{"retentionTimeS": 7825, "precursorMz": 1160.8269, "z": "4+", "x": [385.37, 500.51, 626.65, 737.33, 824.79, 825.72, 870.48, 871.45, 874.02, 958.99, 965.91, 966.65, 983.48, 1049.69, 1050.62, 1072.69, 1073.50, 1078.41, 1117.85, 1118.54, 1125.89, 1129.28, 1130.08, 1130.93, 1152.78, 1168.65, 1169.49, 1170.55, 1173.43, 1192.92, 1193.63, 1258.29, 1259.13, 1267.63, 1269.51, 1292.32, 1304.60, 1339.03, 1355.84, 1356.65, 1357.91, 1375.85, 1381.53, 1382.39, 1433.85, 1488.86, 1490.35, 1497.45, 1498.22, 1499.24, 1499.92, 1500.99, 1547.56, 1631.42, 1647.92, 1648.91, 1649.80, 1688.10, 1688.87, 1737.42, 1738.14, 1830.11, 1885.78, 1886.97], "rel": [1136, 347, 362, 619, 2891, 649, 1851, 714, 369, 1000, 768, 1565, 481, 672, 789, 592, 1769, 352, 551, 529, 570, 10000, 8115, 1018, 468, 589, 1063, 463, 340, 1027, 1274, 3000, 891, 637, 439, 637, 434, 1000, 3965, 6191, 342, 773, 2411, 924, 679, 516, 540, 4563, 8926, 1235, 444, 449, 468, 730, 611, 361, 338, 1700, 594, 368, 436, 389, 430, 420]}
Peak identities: {"y3": 385.37, "y7": 870.48, "y8": 983.48, "y10": 1168.65, "y11": 1267.63, "y15": 1647.92, "y15^2+": 824.79, "y21^2+": 1192.92, "b16^2+": 1072.69, "b17^2+": 1129.28, "b20^2+": 1355.84, "b23^2+": 1497.45, "y7 iso1": 871.45, "y15 iso1": 1648.91}
Best candidate: [TMT6plex]-VNEDTMEPLRDSEGLC[Nethylmaleimide]IPC[Nethylmaleimide]QPGEPGLLVGQINQQDPLR 0.90
Calculated monoisotopic mass: 4639.2560 Da | Precursor mass error: +4.9 ppm | Share of listed intensity explained: 33% | Bond coverage: 9 of 37 | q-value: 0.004 | Species: Mus musculus

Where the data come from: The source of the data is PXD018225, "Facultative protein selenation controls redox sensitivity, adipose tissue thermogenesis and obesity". The sample is from Mus musculus. The digestion used trypsin. Tandem mass spectra were obtained on LTQ Orbitrap Velos by means of CID fragmentation. Expect fragment mass errors of up to 0.5 m/z.